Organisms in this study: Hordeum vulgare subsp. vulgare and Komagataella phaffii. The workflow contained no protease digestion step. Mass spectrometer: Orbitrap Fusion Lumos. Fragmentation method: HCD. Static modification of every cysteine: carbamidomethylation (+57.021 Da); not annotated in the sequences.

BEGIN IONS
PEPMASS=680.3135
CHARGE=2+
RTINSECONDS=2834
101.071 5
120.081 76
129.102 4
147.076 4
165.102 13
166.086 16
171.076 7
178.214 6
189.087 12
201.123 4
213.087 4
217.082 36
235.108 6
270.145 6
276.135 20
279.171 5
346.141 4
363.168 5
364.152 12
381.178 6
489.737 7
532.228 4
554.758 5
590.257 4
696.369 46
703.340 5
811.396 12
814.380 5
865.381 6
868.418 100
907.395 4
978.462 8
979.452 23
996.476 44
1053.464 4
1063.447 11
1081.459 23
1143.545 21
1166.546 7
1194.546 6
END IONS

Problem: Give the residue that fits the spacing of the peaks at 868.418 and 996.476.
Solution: Difference 128.058, in line with glutamine (Q) (residue mass 128.059).

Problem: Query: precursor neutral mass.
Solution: The m/z less the proton mass (1.00728), all multiplied by 2, is 1358.612 Da.

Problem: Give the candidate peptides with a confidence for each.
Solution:
* TDFQGDSRSSIF - very high

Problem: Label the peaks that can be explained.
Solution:
166.09: y1
279.17: y2
696.37: y6
811.40: y7
868.42: y8
996.48: y9
1143.55: y10
217.08: b2
364.15: b3
907.40: b8
1081.46: b10
1194.55: b11
978.46: y9-H2O
979.45: y9-NH3
489.74: y9-H2O 2+
346.14: b3-H2O
1063.45: b10-H2O
532.23: b10-H2O 2+
189.09: a2
1053.46: a10
1166.55: a11
201.12: int. SI
276.14: int. FQ
101.07: imm. Q
120.08: imm. F